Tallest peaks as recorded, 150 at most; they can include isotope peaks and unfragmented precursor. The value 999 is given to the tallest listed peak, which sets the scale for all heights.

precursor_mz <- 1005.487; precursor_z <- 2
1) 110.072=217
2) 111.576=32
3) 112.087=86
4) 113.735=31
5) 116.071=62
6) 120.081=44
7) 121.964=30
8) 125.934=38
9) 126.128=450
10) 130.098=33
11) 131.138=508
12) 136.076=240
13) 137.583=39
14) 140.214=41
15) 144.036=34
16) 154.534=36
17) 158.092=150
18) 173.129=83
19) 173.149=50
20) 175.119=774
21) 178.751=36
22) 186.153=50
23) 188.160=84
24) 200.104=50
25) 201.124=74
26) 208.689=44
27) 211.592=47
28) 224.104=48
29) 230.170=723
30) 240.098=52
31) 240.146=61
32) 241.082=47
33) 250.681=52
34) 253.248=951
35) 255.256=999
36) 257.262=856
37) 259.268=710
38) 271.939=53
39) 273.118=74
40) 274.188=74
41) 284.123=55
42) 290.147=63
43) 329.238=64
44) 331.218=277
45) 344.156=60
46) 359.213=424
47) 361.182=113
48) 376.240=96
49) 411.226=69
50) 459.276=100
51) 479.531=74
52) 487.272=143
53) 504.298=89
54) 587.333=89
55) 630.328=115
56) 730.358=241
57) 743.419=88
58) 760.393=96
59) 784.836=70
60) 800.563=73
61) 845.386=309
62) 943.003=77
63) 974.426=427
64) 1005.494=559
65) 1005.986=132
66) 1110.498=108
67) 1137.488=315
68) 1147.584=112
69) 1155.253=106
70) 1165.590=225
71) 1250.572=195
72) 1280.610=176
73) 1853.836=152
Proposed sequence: [TMT6plex]-EQQDDEYLASLQADR
P(correct): 0.99
PTMs: a TMT 6/10/11-plex tag on the N-terminus
Protein match: UBX domain-containing protein (KIW84_042067, A0A9D5AS47)
Precursor neutral mass: 2008.959 Da
Assignments: imm(R-NH3) (112.087), tag reporter (126.128), tag reporter (131.138), imm(Y) (136.076), y1-NH3 (158.092), y1 (175.119), tag ion (230.170), y2-NH3 (273.118), y2 (290.147), a1 (331.218), y3-NH3 (344.156), b1 (359.213), y3 (361.182), a2 (459.276), b2 (487.272), a3 (587.333), b4 (730.358), y7 (760.393), b5 (845.386), b6 (974.426), b7 (1137.488), y10-H2O (1147.584), y10 (1165.590), b8 (1250.572), y11 (1280.610)

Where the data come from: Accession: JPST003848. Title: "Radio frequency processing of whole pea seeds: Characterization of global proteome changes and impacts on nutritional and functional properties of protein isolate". Organism(s): Lathyrus oleraceus subsp. oleraceus. Experimental condition: material: seed protein isolate. For digestion, trypsin was used. The instrument was Q Exactive.